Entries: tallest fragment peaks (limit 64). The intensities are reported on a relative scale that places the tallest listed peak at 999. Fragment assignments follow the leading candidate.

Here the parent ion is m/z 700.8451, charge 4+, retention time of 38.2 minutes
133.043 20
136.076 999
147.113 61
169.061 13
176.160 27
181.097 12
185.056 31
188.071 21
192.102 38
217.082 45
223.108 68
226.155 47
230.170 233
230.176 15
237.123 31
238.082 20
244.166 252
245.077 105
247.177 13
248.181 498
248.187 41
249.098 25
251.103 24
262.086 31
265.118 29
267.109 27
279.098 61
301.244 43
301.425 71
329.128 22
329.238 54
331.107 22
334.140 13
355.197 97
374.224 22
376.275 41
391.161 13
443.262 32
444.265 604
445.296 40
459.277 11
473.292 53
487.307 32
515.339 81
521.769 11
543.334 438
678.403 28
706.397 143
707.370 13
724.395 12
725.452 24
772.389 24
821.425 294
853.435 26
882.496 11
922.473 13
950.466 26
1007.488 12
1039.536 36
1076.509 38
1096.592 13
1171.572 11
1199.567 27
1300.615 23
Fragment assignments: 133.043 (immonium C(cam)); 136.076 (immonium Y); 217.082 (int. DE-CO); 223.108 (int. SY-CO); 230.170 (intact tag); 237.123 (int. YT-CO); 245.077 (int. DE); 249.098 (int. HE-H2O); 251.103 (int. SY); 262.086 (int. TC(+57.02)); 265.118 (int. YT); 267.109 (int. HE); 279.098 (int. YD); 301.244 (a1); 329.238 (b1); 376.275 (y1); 444.265 (b2); 515.339 (a3); 543.334 (b3); 678.403 (a4); 706.397 (b4); 772.389 (y11++); 821.425 (b5); 922.473 (a6); 950.466 (b6); 1007.488 (b7); 1076.509 (b8-H2O); 1096.592 (y7)
Likeliest peptide: (+229.16)-VDVYDEGSYTC(+57.02)SVQTQHEPK(+229.16), 99%
Backbone bonds with an ion: 10 of 19
Source protein: Limbic system-associated membrane protein (Lsamp, Q8BLK3)
Measured neutral mass: 2799.351 Da
Residues the ladder does not order: S8-Y9, T10-V13, Q14-P19

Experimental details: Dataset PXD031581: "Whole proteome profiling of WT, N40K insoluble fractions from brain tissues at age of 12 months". This one is from Mus musculus. Sample details: run type: fraction series; material: hippocampus; time: 12 months of age; extract: RIPA-insoluble fraction (8 M urea, 2% SDS); tmt mix: wild type and N40K transgenic; fraction: 36. The peptides result from digestion with trypsin. Acquisition: HCD on Q Exactive HF.